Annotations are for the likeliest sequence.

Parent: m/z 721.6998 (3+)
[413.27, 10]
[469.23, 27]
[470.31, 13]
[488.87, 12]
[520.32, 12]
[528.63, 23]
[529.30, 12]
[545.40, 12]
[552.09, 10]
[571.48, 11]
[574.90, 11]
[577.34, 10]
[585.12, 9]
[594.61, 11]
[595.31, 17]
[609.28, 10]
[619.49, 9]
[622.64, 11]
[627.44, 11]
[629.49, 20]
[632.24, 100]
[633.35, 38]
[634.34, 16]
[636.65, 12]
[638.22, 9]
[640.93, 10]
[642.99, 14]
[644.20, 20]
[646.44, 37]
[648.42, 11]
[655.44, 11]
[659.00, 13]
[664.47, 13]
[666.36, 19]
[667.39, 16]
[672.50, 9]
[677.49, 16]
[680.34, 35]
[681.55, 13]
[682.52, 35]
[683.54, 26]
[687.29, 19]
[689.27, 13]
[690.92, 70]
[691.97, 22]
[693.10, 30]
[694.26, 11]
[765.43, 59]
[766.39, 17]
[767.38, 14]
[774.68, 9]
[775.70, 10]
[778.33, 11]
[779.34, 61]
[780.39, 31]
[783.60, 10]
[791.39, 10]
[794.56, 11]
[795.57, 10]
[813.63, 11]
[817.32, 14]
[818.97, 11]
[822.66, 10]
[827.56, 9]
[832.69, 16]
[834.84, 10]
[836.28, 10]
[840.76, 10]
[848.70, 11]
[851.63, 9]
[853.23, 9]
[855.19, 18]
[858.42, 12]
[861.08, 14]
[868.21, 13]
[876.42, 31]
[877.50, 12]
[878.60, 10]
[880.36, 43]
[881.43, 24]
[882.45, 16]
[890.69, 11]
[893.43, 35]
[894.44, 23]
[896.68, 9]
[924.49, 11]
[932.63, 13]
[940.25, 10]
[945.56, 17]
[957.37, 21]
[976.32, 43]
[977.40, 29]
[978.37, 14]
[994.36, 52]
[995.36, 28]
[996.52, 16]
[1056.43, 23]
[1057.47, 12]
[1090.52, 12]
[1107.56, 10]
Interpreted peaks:
y4+: 469.23
b5+: 595.31
y5+: 632.24
y5+ isotope: 633.35
b6+: 666.36
b12++: 693.10
b7+: 765.43
y6+: 779.34
y6+ isotope: 780.39
b15++: 876.42
y7+: 880.36
y7+ isotope: 881.43
b8+: 893.43
b8+ isotope: 894.44
y8+: 994.36
y8+ isotope: 995.36
b9+: 1056.43
b9+ isotope: 1057.47
y9+: 1107.56
What it could be:
* TDK[Label:13C(6)15N(2)]ELAVQYLNTFYGC[Carbamidomethyl]PK[Label:13C(6)15N(2)] - 99%
Modifications: a heavy SILAC label on K3, carbamidomethylation on C16 and a heavy SILAC label on K18 | Elemental formula: C85[13C]12H147N19[15N]4O30S | Intensity explained: 36% | Bond coverage: 11 of 17 | Species: Homo sapiens | Stretches of unproven order: T1-L5, C16-K18

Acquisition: The sample was prepared from Homo sapiens. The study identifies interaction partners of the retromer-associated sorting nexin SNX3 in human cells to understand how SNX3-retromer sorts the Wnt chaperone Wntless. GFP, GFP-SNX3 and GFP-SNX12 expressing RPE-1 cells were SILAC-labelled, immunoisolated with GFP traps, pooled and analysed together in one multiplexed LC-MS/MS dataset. Enzyme used for proteolysis: trypsin. Fragmentation: CID; instrument: LTQ Orbitrap Velos. MS2 resolution: low (0.5 m/z tolerance).